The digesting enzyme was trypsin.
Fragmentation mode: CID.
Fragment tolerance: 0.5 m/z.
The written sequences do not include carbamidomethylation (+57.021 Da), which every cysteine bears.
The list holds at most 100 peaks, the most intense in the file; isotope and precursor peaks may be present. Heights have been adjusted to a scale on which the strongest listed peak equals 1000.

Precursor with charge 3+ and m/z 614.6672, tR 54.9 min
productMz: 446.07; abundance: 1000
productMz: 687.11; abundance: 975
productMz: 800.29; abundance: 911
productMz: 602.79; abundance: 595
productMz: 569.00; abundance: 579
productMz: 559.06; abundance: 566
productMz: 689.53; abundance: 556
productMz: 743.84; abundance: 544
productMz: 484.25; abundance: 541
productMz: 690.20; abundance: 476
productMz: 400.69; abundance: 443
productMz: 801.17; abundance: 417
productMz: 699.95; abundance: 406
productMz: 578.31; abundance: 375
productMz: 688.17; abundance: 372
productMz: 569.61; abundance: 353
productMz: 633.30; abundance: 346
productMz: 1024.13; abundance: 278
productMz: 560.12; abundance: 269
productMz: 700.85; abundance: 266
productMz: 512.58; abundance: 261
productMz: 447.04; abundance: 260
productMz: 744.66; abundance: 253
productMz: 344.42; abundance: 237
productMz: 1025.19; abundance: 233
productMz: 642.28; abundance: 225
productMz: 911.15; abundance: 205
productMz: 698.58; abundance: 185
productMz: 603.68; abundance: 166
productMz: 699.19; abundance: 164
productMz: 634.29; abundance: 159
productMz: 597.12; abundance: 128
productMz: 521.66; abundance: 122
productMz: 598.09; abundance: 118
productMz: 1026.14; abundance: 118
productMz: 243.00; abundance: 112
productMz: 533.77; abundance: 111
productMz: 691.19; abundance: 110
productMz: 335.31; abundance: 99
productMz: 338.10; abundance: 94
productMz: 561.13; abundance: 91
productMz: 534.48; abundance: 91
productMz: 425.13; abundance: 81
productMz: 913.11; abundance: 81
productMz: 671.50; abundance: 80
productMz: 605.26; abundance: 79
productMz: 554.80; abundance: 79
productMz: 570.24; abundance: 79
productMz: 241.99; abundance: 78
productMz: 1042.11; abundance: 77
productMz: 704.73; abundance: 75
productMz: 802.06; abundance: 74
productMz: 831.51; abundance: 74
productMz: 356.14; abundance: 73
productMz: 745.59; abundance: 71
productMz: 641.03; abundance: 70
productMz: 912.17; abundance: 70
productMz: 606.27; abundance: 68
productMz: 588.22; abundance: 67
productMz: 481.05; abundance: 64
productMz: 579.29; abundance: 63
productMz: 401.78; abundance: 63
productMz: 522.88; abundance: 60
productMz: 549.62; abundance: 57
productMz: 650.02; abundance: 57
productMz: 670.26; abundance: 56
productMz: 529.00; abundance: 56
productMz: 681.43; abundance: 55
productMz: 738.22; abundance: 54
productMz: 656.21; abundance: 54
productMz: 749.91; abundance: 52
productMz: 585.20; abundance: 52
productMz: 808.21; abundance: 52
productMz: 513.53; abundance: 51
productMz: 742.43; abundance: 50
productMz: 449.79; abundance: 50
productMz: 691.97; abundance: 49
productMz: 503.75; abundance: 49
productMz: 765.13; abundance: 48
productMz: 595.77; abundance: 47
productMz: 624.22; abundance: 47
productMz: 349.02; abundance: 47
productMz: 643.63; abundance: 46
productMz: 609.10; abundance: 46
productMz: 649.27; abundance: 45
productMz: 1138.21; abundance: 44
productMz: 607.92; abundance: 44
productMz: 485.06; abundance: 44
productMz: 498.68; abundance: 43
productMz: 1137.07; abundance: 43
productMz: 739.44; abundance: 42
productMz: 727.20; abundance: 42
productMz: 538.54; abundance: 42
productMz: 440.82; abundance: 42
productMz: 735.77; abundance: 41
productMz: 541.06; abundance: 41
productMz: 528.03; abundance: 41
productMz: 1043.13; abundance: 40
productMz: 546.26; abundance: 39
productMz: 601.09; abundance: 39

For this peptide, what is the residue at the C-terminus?
K (lysine).

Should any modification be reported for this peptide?
None.

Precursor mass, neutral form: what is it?
Neutral mass: 1840.980 Da; formula: (m/z − 1.00728) × 3.

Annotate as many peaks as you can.
446.07 (y4), 687.11 (y6), 800.29 (y7), 559.06 (y5), 400.69 (y7++), 801.17 (y7 isotope), 578.31 (b11++), 688.17 (y6 isotope), 633.30 (b12-H2O++), 560.12 (y5 isotope), 512.58 (b10-H2O++), 447.04 (y4 isotope), 642.28 (b12++), 597.12 (b6-H2O), 521.66 (b10++), 243.00 (b2), 349.02 (y3)

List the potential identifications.
ELVSGEKEGLLQLPSDK
Est. probability: 99%

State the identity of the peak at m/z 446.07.
m/z 446.07 is assigned as y4, that is, the last 4 residues (PSDK), charge 1+.

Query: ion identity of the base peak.
Ion: y4. m/z: 446.07. Corresponds to the last 4 residues (PSDK), charge 1+.

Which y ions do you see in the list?
y3, y4, y5, y6 and y7.